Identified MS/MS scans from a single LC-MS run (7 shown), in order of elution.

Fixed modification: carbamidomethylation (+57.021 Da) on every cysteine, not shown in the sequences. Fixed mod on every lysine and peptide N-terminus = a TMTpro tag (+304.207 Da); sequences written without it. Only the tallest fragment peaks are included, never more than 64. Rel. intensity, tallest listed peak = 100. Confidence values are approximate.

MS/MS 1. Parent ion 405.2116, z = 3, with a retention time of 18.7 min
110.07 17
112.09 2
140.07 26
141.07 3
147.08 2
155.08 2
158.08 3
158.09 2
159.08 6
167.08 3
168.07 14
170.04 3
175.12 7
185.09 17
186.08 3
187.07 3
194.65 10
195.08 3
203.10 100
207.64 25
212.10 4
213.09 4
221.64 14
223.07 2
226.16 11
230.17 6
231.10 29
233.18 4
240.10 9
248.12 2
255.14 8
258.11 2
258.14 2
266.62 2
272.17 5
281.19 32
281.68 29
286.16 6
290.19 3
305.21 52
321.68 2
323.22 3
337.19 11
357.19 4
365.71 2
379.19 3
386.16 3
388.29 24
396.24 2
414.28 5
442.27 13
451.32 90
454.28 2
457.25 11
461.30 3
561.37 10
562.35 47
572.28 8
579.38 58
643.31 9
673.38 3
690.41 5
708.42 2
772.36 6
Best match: HEADANPR
Posterior probability: 90%
Modifications: only the fixed ones; Calculated mass: 1212.6172 Da; Precursor error: -3.5 ppm; Protein: MAGUK p55 subfamily member 7 (MPP7, Q5T2T1); Protein positions: 277-284; Organism: Homo sapiens
Fragment ions:
whole tag: 305.21
H immonium: 110.07
b1++: 221.64
b1+: 442.27
y4+: 457.25
y6+: 643.31
y2-NH3+: 255.14
y5+: 572.28
y1+: 175.12
y7+: 772.36
b2++: 286.16
y2+: 272.17
a1+: 414.28
b4++: 379.19
y1-NH3+: 158.09
b3++: 321.68
R-NH3 immonium: 112.09

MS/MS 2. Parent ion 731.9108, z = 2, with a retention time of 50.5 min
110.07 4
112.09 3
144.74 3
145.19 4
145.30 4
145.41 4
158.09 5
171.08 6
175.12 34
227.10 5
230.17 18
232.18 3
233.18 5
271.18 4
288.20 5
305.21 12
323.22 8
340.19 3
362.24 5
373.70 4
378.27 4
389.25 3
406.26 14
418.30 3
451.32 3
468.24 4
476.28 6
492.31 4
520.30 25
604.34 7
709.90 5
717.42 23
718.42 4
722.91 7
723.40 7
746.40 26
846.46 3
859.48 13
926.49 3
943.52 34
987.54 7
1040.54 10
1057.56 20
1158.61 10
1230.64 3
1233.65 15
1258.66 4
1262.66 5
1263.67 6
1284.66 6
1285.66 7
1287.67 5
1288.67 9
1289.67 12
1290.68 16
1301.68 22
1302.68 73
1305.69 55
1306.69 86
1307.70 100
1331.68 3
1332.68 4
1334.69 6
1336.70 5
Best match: TNPEIQSTLR
Posterior probability: 99%
Modifications: only the fixed ones; Calculated mass: 1461.8112 Da; Precursor error: -2.8 ppm; Protein: Caspase-14 (CASP14, P31944); Protein positions: 227-236; Organism: Homo sapiens
Fragment ions:
y8+: 943.52
y1+: 175.12
b4+: 746.40
b2+: 520.30
y6+: 717.42
y9+: 1057.56
b1+: 406.26
b5+: 859.48
whole tag: 305.21
y9-NH3+: 1040.54
prec-NH3++: 723.40
b6+: 987.54
prec-H2O++: 722.91
y5+: 604.34
y4+: 476.28
y1-NH3+: 158.09
y2+: 288.20
y2-NH3+: 271.18
a1+: 378.27
a2+: 492.31
int(PEIQ): 468.24
y8-NH3+: 926.49
y7+: 846.46
int(PEI): 340.19
R-NH3 immonium: 112.09
y3+: 389.25

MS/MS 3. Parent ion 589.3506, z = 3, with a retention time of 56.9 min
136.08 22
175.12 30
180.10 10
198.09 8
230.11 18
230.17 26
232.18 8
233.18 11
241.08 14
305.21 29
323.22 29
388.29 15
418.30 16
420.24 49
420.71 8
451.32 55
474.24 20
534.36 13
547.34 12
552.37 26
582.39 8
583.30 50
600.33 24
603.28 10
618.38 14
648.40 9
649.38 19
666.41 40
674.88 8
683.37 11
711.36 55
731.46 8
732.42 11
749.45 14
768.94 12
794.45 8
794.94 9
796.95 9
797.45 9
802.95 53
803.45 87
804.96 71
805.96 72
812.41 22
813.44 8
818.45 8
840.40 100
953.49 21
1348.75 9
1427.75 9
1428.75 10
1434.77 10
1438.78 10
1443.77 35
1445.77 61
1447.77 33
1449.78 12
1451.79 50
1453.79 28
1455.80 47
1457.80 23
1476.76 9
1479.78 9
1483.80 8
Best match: LEALKENGGAR
Posterior probability: 90%
Modifications: only the fixed ones; Calculated mass: 1765.0343 Da; Precursor error: -2.5 ppm; Protein: Apolipoprotein A-I (APOA1, P02647); Protein positions: 202-212; Organism: Homo sapiens
Fragment ions:
y1+: 175.12
whole tag: 305.21
y5+: 474.24
b1+: 418.30
b3+: 618.38
b2+: 547.34
y6+: 603.28
y10+: 1348.75
y10++: 674.88
b5++: 582.39
b4+: 731.46

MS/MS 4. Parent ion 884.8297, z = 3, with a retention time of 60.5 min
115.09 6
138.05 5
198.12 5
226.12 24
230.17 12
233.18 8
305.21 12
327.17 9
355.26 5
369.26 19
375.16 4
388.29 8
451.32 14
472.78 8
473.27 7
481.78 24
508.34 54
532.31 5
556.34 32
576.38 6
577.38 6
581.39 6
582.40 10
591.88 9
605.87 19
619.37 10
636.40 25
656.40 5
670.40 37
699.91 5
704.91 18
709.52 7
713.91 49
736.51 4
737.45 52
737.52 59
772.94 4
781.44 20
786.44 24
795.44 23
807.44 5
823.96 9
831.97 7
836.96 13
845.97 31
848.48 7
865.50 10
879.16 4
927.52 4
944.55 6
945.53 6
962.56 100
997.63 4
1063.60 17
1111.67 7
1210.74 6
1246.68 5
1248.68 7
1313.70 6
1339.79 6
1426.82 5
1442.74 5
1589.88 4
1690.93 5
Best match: KPYNVESYTPQTQGK
Posterior probability: 99%
Modifications: only the fixed ones; Calculated mass: 2651.4741 Da; Precursor error: -2.6 ppm; Protein: Complement component C8 beta chain (C8B, P07358); Protein positions: 212-226; Organism: Homo sapiens
Fragment ions:
y6+: 962.56
b1+: 737.52
y2+: 508.34
y4+: 737.45
b7++: 713.91
b6++: 670.40
b4++: 556.34
b9++: 845.97
y3+: 636.40
b8-H2O++: 786.44
int(PQ): 226.12
y6++: 481.78
b8++: 795.44
b1++: 369.26
b5++: 605.87
b7-H2O++: 704.91
y7+: 1063.60
y1+: 451.32
b9-H2O++: 836.96
whole tag: 305.21
y5+: 865.50
y3-NH3+: 619.37
int(TPQ): 327.17
y6-H2O++: 472.78
b4+: 1111.67
a1+: 709.52
y5-NH3+: 848.48
y6-NH3++: 473.27
y6-NH3+: 945.53
b5+: 1210.74
b6+: 1339.79
y9+: 1313.70
y6-H2O+: 944.55
b9+: 1690.93
y7++: 532.31
y10+: 1442.74
int(PQ-CO): 198.12
b7+: 1426.82
b8+: 1589.88
b3+: 997.63
int(PYN): 375.16
prec-NH3+++: 879.16

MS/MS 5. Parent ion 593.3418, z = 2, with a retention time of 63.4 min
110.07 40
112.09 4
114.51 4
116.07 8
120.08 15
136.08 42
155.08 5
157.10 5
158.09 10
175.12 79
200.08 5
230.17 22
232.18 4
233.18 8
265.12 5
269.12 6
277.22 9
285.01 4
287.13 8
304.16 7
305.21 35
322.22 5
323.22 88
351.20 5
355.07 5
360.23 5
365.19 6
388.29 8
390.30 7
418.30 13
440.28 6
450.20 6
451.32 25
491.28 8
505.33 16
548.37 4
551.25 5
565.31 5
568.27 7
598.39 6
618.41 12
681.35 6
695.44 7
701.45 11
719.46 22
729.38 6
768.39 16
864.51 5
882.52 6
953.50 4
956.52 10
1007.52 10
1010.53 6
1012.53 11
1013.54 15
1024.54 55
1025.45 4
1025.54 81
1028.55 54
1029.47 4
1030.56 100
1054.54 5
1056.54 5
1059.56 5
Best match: LSLTYER
Posterior probability: 99%
Modifications: only the fixed ones; Calculated mass: 1184.6726 Da; Precursor error: -3.0 ppm; Protein: V-type proton ATPase subunit S1 (ATP6AP1, Q15904); Protein positions: 309-315; Organism: Homo sapiens
Fragment ions:
y1+: 175.12
Y immonium: 136.08
whole tag: 305.21
b4+: 719.46
b2+: 505.33
y6+: 768.39
b1+: 418.30
b3+: 618.41
b4-H2O+: 701.45
y1-NH3+: 158.09
y2-NH3+: 287.13
a1+: 390.30
y2+: 304.16
y4+: 568.27
y3-NH3+: 450.20
b5+: 882.52
y5+: 681.35
b5-H2O+: 864.51
y4-NH3+: 551.25
R-NH3 immonium: 112.09

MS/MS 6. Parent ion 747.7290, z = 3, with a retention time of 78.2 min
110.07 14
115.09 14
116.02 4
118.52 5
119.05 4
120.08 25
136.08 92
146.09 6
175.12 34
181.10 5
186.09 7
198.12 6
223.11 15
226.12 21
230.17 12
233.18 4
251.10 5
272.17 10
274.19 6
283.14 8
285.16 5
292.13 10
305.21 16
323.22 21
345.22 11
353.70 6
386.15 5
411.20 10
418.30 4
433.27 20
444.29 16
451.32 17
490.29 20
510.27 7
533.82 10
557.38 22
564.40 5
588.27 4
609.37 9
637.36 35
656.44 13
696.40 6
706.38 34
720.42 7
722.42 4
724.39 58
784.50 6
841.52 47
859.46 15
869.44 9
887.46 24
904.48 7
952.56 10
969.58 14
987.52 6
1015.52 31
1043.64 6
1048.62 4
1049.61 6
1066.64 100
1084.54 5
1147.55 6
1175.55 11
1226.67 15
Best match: QGFSYQCPQGQVIVAVR
Posterior probability: 99%
Modifications: only the fixed ones; Calculated mass: 2240.1697 Da; Precursor error: -2.0 ppm; Protein: Dermatopontin (DPT, Q07507); Protein positions: 44-60; Organism: Homo sapiens
Fragment ions:
y10+: 1066.64
Y immonium: 136.08
b4+: 724.39
y8+: 841.52
b3+: 637.36
y1+: 175.12
b4-H2O+: 706.38
b6+: 1015.52
F immonium: 120.08
b5+: 887.46
y5+: 557.38
int(PQ): 226.12
b2+: 490.29
b1+: 433.27
whole tag: 305.21
y4+: 444.29
int(SY-CO): 223.11
y11+: 1226.67
a5+: 859.46
y9+: 969.58
y6+: 656.44
y3+: 345.22
b7+: 1175.55
int(YQ): 292.13
y9-NH3+: 952.56
y10++: 533.82
int(PQGQ): 411.20
a3+: 609.37
b5-H2O+: 869.44
int(PQG): 283.14
int(PQGQV): 510.27
int(QG): 186.09
a4+: 696.40
int(PQ-CO): 198.12
y2+: 274.19
a7+: 1147.55
y7+: 784.50
a6+: 987.52
y10-NH3+: 1049.61
int(SY): 251.10
int(QCP): 386.15
int(GQV): 285.16

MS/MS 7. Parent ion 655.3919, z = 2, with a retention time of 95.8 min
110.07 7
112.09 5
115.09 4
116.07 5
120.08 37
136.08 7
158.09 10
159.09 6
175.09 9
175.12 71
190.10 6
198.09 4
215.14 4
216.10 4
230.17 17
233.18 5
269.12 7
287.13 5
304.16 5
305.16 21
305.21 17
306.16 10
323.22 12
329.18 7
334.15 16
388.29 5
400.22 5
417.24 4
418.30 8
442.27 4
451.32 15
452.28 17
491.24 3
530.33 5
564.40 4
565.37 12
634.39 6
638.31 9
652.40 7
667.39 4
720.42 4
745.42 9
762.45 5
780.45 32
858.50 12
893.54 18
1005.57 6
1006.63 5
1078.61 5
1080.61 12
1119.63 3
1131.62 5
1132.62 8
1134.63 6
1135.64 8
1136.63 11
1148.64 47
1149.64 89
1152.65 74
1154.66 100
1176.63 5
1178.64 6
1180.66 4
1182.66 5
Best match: FLSQLLER
Posterior probability: 99%
Modifications: only the fixed ones; Calculated mass: 1308.7726 Da; Precursor error: -2.6 ppm; Protein: Rho guanine nucleotide exchange factor 2 (ARHGEF2, Q92974); Protein positions: 293-300; Organism: Homo sapiens
Fragment ions:
y1+: 175.12
F immonium: 120.08
b4+: 780.45
b5+: 893.54
b1+: 452.28
whole tag: 305.21
b2+: 565.37
y7+: 858.50
y1-NH3+: 158.09
y6+: 745.42
int(LSQ): 329.18
b3+: 652.40
b3-H2O+: 634.39
R-NH3 immonium: 112.09
y2+: 304.16
y4+: 530.33
b4-H2O+: 762.45
b6+: 1006.63
y2-NH3+: 287.13
y3-NH3+: 400.22
y3+: 417.24
int(LSQL): 442.27

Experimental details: Species: Homo sapiens. Proteins were subjected to digestion with trypsin. Instrument = Orbitrap Exploris 480; fragmentation = HCD.